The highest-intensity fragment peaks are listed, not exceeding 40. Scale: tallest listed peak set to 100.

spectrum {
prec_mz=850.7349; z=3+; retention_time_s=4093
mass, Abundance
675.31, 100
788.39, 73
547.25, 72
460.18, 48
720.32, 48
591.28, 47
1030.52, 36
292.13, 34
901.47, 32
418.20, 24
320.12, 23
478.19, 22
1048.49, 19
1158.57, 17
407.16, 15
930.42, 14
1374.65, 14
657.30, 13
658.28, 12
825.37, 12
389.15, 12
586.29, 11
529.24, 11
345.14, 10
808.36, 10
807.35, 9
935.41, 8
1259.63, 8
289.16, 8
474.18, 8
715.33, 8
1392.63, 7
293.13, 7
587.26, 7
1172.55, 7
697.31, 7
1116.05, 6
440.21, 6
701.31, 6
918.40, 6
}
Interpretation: [Carbamidomethyl]-DFSALESQLQDTQELLQEENR (0.75); or none of these (0.25)
Explained peaks:
  289.16 y2
  292.13 a2
  320.12 b2
  345.14 int ESQ
  389.15 b3-H2O
  407.16 b3
  418.20 y3
  460.18 b4-H2O
  478.19 b4
  529.24 y4-H2O
  547.25 y4
  591.28 b5
  657.30 y5-H2O
  658.28 y5-NH3
  675.31 y5
  720.32 b6
  788.39 y6
  807.35 b7
  808.36 b7 isotope
  901.47 y7
  935.41 b8
  1030.52 y8
  1048.49 b9
  1116.05 y19++
  1158.57 y9
  1259.63 y10
  1374.65 y11
  1392.63 b12

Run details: Taxonomy: Homo sapiens. Conditions of this sample: strain: FreeStyle 293-F; material: cells; treatment: vehicle (DMSO); time: 10 min. enzyme=trypsin.